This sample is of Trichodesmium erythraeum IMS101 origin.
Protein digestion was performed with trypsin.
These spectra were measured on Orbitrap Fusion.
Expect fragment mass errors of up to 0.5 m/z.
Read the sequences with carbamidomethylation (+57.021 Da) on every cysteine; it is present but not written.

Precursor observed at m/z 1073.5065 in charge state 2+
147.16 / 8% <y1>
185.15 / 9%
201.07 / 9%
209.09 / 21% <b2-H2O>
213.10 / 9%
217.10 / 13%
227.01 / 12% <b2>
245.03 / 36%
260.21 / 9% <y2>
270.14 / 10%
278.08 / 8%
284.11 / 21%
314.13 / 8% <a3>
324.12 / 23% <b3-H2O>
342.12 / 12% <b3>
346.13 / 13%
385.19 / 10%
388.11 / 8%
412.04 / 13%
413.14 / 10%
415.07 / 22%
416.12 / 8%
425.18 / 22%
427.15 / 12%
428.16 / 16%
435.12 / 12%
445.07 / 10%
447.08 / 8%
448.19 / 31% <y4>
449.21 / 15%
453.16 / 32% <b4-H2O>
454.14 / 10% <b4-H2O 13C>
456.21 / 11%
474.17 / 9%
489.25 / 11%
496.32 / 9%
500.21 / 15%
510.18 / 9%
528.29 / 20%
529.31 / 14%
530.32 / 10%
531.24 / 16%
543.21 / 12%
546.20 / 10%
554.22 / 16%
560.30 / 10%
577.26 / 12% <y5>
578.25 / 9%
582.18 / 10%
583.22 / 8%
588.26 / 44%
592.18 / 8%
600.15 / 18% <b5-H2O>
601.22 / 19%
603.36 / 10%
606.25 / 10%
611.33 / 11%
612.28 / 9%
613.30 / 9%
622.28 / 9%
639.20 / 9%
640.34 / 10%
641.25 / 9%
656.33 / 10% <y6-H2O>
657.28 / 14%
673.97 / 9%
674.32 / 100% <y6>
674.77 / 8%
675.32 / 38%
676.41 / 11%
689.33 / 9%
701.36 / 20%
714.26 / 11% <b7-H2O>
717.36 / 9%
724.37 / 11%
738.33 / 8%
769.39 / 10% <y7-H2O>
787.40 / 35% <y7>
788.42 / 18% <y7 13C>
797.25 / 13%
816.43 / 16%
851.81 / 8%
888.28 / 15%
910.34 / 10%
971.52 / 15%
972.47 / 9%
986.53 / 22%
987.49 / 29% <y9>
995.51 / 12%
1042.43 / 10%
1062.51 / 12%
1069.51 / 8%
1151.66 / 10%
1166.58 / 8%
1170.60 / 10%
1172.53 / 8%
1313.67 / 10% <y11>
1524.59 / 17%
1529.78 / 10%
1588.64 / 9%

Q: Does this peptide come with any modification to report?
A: No modifications to list.

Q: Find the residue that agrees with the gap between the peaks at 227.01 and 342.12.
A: Measured gap 115.11 versus residue mass 115.03: a match to aspartate (D).

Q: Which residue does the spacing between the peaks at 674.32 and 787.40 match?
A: gap=113.08; residue=leucine or isoleucine (L/I); residue mass=113.08

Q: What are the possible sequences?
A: EPDEFGGTYYSILPEGMIK
Certainty: 99%

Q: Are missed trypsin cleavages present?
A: Count: 0.